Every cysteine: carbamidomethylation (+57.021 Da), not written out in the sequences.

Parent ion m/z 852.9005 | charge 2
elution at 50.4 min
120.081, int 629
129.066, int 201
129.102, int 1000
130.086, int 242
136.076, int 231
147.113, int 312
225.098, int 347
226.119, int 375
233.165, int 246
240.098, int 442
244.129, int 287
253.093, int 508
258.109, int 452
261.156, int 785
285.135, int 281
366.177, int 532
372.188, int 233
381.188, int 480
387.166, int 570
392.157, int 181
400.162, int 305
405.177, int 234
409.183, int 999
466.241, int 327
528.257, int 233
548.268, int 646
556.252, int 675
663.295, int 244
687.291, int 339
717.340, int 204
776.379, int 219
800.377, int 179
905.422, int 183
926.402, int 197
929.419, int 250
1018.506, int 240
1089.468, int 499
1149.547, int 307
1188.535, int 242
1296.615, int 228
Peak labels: 147.113 y1 +K, 261.156 y2 +N, 548.268 y5 +GTE, 663.295 y6 +D, 776.379 y7 +L, 905.422 y8 +E, 1018.506 y9 +L, 1149.547 y10 +M, 1296.615 y11 +F, 717.340 y12^2 +H, 409.183 b3 +(carb)-IDH, 556.252 b4 +F, 687.291 b5 +M, 800.377 b6 +L, 929.419 b7 +E, 130.086 y1-17, 372.188 y3-18, 129.102 a1, 244.129 a2, 381.188 a3, 528.257 a4, 225.098 int DH-28, 253.093 int DH, 285.135 int HF, 400.162 int DHF, 120.081 imm. F
Ranking:
1. (carb)-IDHFMLELDGTENK - 0.85
Mods: carbamylation on the N-terminus
Chemical formula: C73H113N19O26S
Precursor error: +2.3 ppm
Matched intensity: 69%
Cleavages seen: 10 of 13
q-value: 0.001
Observed mass: 1703.786 Da

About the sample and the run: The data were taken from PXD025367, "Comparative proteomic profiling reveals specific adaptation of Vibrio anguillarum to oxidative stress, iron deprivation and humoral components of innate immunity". Sample details: organism: Vibrio anguillarum. The peptides come from proteins digested with trypsin. Fragment spectra were generated by HCD and measured on Q Exactive.